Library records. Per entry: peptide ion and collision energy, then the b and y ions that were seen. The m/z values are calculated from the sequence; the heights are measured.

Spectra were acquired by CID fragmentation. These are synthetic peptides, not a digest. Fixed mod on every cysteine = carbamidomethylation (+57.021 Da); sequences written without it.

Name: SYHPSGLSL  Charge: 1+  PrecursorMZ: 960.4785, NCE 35
332.218:1% y3
388.162:15% b3
389.239:1% y4
476.271:1% y5
485.214:1% b4
572.246:4% b5
573.324:100% y6
629.268:9% b6
710.383:32% y7
742.352:62% b7
829.384:30% b8
873.446:1% y8

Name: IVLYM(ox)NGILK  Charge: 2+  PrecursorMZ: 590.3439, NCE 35
213.160:23% b2
260.197:5% y2
326.244:9% b3
346.194:1% y6++
373.281:1% y3
427.726:2% y7++
430.302:2% y4
484.268:100% y8++
489.307:3% b4
533.802:11% y9++
544.345:9% y5
636.343:3% b5
691.381:19% y6
750.385:6% b6
807.407:1% b7
854.444:40% y7
920.491:5% b8
967.528:82% y8
1033.575:6% b9
1066.597:2% y9

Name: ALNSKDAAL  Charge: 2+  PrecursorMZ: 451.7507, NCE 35
132.102:8% y1
185.128:31% b2
203.139:7% y2
257.653:1% b5++
259.153:1% y5++
274.176:1% y3
299.171:7% b3
315.166:1% b6++
350.685:7% b7++
359.690:12% y7++
386.203:26% b4
389.203:3% y4
416.232:6% y8++
514.298:5% b5
517.298:8% y5
604.330:21% y6
629.325:2% b6
700.362:19% b7
718.373:100% y7
771.400:67% b8
831.457:1% y8

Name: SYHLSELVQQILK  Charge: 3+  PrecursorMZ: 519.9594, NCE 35
147.113:1% y1
187.144:1% y3++
251.103:1% b2
251.126:1% b4++
251.173:1% y4++
260.197:12% y2
294.642:1% b5++
315.203:10% y5++
359.164:3% b6++
364.737:24% y6++
373.281:6% y3
388.162:1% b3
415.706:33% b7++
421.279:9% y7++
465.240:65% b8++
485.800:1% y8++
501.246:22% b4
501.340:22% y4
529.269:4% b9++
529.316:4% y9++
585.858:1% y10++
588.278:2% b5
593.299:13% b10++
629.398:100% y5
649.841:44% b11++
654.388:2% y11++
706.383:96% b12++
717.320:11% b6
728.466:26% y6
830.404:42% b7
841.551:2% y7
929.473:8% b8
970.593:1% y8
1057.531:1% b9
1057.625:1% y9
1170.709:1% y10
1185.590:1% b10
1298.674:1% b11

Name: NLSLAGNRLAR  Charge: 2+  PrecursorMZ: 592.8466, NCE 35
175.119:19% y1
228.134:33% b2
246.156:9% y2
315.166:11% b3
315.196:11% y5++
343.706:7% y6++
359.240:16% y3
379.225:13% y7++
413.730:2% b8++
428.250:5% b4
435.767:9% y8++
470.272:15% b9++
479.283:36% y9++
499.287:7% b5
505.791:4% b10++
515.341:4% y4
535.825:25% y10++
556.309:9% b6
629.384:4% y5
670.352:14% b7
686.406:13% y6
757.443:15% y7
826.453:16% b8
870.527:7% y8
939.537:15% b9
957.559:13% y9
1010.574:100% b10

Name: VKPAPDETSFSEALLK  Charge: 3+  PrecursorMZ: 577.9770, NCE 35
187.144:1% y3++
198.634:1% b4++
228.171:18% b2
247.160:1% b5++
260.197:9% y2
287.184:1% y5++
304.674:2% b6++
325.223:4% b3
330.700:3% y6++
369.195:6% b7++
373.281:5% y3
396.261:4% b4
404.234:27% y7++
419.719:17% b8++
444.318:10% y4
447.750:15% y8++
463.235:13% b9++
493.313:3% b5
498.274:18% y9++
536.769:14% b10++
562.795:5% y10++
573.361:5% y5
608.340:5% b6
620.309:1% y11++
644.806:6% b12++
660.393:80% y6
668.835:23% y12++
680.325:8% b13++
704.354:3% y13++
737.383:33% b7
752.880:100% y14++
793.409:23% b15++
807.461:56% y7
816.928:5% y15++
838.430:15% b8
894.493:26% y8
925.463:11% b9
995.541:6% y9
1072.531:2% b10
1124.583:1% y10
1159.563:1% b11
1239.610:1% y11
1336.663:1% y12
1359.643:1% b13
1472.727:1% b14

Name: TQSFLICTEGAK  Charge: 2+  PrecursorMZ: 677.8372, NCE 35
218.150:1% y2
230.114:19% b2
275.171:5% y3
317.146:6% b3
404.214:3% y4
446.234:13% y8++
464.214:4% b4
505.262:11% y5
563.284:2% y10++
577.298:16% b5
627.313:3% y11++
665.292:58% y6
690.382:7% b6
778.376:57% y7
850.413:3% b7
891.460:36% y8
951.460:2% b8
1038.529:25% y9
1080.503:4% b9
1125.561:100% y10
1137.525:2% b10
1208.562:6% b11
1253.620:1% y11

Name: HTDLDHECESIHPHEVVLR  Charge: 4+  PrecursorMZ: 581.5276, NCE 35
175.119:2% y1
194.139:1% y3++
234.116:1% b4++
239.114:4% b2
240.442:1% b6+++
251.485:1% y6+++
283.456:1% b7+++
288.203:2% y2
291.630:1% b5++
308.195:1% y5++
354.141:3% b3
360.159:6% b6++
367.217:1% y9+++
376.724:12% y6++
379.814:1% b9+++
387.271:3% y3
396.228:1% y10+++
408.824:1% b10+++
425.251:100% y7++
439.242:1% y11+++
446.519:1% b11+++
467.225:2% b4
486.340:11% y4
492.205:5% b12+++
492.586:5% y12+++
504.696:2% b8++
535.600:5% y13+++
550.322:5% y9++
569.217:14% b9++
570.243:18% b14+++
581.286:1% y14+++
582.252:1% b5
593.838:7% y10++
612.733:8% b10++
613.257:8% b15+++
615.382:21% y5
619.628:3% y15+++
646.280:5% b16+++
657.323:24% y16+++
658.359:13% y11++
669.275:3% b11++
679.302:4% b17+++
695.665:26% y17+++
719.311:5% b6
729.348:68% y18+++
738.375:47% y12++
752.441:7% y6
786.331:2% b13++
802.896:23% y13++
848.353:1% b7
849.494:16% y7
871.426:1% y14++
968.916:1% b16++
985.481:1% y16++
986.553:3% y8
1008.384:1% b8
1018.450:1% b17++
1093.518:1% y18++
1099.637:1% y9
1137.427:1% b9
1186.669:1% y10
1224.459:1% b10
1337.543:4% b11